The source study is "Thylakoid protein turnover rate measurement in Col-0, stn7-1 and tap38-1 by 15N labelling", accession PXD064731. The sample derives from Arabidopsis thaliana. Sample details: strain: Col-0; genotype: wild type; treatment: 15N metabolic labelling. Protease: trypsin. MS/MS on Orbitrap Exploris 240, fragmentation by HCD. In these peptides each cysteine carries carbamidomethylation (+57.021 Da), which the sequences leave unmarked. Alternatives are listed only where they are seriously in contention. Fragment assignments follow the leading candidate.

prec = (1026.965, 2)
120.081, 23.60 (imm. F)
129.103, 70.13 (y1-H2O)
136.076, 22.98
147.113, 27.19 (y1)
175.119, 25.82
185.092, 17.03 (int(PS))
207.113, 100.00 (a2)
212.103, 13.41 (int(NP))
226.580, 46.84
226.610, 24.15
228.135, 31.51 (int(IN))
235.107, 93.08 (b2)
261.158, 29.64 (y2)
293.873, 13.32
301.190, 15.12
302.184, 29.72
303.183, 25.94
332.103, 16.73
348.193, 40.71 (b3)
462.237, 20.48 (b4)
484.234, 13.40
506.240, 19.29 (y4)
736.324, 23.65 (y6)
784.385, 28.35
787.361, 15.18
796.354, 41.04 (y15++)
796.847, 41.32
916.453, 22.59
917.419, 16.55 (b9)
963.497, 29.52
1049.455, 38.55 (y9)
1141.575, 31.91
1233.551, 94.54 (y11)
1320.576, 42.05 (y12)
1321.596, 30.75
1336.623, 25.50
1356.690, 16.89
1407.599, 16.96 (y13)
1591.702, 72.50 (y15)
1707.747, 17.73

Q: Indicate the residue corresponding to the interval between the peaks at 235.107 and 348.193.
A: That is a gap of 113.086, so it matches leucine or isoleucine (L/I) (residue mass 113.084).

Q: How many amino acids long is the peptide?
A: Residues: 19.

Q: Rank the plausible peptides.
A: SFINPSSSPSPSETENMNK, probability 99%